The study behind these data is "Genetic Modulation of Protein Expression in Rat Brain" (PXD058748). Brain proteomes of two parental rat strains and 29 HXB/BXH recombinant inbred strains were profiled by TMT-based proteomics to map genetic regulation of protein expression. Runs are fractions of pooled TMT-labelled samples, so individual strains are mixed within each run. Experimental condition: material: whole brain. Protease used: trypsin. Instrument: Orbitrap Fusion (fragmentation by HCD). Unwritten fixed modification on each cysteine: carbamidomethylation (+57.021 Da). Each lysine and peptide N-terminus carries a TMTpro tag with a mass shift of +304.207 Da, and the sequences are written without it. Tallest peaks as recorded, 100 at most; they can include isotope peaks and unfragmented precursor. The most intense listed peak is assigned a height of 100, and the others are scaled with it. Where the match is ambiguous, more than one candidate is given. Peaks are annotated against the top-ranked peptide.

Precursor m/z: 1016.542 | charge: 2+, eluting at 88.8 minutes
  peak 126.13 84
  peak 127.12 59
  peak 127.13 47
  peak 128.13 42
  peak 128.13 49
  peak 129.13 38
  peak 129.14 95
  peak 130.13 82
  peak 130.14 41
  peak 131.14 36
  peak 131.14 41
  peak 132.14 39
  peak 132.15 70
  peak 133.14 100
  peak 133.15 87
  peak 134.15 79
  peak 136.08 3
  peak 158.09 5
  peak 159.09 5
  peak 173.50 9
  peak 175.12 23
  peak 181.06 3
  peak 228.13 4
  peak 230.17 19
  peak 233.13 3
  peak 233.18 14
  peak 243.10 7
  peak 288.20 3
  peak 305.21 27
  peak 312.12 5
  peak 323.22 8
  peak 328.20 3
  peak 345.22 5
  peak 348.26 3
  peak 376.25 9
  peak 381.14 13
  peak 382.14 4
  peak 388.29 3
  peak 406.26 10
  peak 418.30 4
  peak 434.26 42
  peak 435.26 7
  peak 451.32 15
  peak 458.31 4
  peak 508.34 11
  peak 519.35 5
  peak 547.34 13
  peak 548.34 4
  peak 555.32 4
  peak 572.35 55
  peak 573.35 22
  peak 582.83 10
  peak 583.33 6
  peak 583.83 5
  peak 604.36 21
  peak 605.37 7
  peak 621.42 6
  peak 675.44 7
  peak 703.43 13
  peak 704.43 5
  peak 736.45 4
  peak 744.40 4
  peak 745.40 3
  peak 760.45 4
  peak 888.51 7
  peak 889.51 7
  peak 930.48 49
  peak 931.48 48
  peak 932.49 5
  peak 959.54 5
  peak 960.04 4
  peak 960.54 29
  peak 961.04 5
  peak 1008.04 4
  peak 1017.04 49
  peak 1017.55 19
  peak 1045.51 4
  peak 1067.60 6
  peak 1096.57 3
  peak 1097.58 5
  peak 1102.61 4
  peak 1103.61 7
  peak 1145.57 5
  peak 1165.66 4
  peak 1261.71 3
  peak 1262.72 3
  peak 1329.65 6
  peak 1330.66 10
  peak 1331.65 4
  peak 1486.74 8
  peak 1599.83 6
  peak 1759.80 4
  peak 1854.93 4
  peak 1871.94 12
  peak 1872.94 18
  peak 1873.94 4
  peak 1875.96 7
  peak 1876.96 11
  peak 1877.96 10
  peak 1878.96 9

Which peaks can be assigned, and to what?
| m/z | ion |
|---|---|
| 175.12 | y1 |
| 288.20 | y2 |
| 345.22 | y3 |
| 458.31 | y4 |
| 572.35 | y5 |
| 744.40 | y7 |
| 930.48 | y8 |
| 1045.51 | y9 |
| 1329.65 | y12 |
| 434.26 | b1 |
| 547.34 | b2 |
| 604.36 | b3 |
| 703.43 | b4 |
| 760.45 | b5 |
| 888.51 | b6 |
| 1102.61 | b8 |
| 158.09 | y1-NH3 |
| 328.20 | y3-NH3 |
| 555.32 | y5-NH3 |
| 406.26 | a1 |
| 519.35 | a2 |
| 675.44 | a4 |
| 228.13 | int(QV) |
| 159.09 | imm(W) |
| 305.21 | whole tag |
| 126.13 | reporter ion |
| 127.12 | reporter ion |
| 127.13 | reporter ion |
| 128.13 | reporter ion |
| 128.13 | reporter ion |
| 129.13 | reporter ion |
| 129.14 | reporter ion |
| 130.13 | reporter ion |
| 130.14 | reporter ion |
| 131.14 | reporter ion |
| 131.14 | reporter ion |
| 132.14 | reporter ion |
| 132.15 | reporter ion |
| 133.14 | reporter ion |
| 133.15 | reporter ion |
| 134.15 | reporter ion |
| 435.26 | b1 isotope |
| 548.34 | b2 isotope |
| 573.35 | y5 isotope |
| 605.37 | b3 isotope |
| 704.43 | b4 isotope |
| 745.40 | y7 isotope |
| 889.51 | b6 isotope |
| 931.48 | y8 isotope |
| 932.49 | y8 2nd isotope |

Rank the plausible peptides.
{"ELGVGQVDWGDNLGLR": "99%"}

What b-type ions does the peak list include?
b1, b2, b3, b4, b5, b6 and b8.

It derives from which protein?
Tankyrase 1 binding protein 1 (Tnks1bp1, D3ZF26), residues 1281 to 1296.